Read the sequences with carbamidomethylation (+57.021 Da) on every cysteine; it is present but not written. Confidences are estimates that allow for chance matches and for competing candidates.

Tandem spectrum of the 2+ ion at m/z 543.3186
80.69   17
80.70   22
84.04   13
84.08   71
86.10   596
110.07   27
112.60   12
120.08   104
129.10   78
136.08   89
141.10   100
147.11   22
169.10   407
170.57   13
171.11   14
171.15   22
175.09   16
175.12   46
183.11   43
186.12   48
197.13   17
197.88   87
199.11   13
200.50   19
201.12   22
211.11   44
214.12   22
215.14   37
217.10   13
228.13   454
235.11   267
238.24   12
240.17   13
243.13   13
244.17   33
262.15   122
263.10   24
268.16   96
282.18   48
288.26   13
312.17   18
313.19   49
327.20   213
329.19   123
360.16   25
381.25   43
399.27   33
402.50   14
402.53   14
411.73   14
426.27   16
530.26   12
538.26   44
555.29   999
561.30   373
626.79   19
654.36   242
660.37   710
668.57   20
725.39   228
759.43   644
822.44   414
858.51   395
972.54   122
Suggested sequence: INVVVGLESR
Assignment confidence: high
Formula: C47H84N14O15; Calculated mass: 1084.6241 Da; Bond coverage: 7 of 9; Organism: Schistosoma mansoni; Measured neutral mass: 1084.623 Da; Stretches of unproven order: G6-E8
Assigned peaks: 175.12 y1, 262.15 y2, 561.30 y5, 660.37 y6, 759.43 y7, 858.51 y8, 972.54 y9, 228.13 b2, 327.20 b3, 426.27 b4, 211.11 b2-NH3, 171.11 int. GL, 186.12 int. NV-CO, 214.12 int. NV, 215.14 int. LE-CO, 243.13 int. LE, 313.19 int. NVV, 84.04 imm E-H2O, 86.10 imm L/I
Further peaks fit a co-eluting peptide: DFPAVPEGPR [z=2] - 263.10 b2, 329.19 y3, 360.16 b3, 530.26 b5, 555.29 y5, 654.36 y6, 725.39 y7, 822.44 y8

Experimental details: Derived from Schistosoma mansoni. Experimental condition: material: esophageal fragment of adult worm; time: adult, 45 days after mouse infection. Proteins were subjected to digestion with trypsin. Recorded on Q Exactive HF.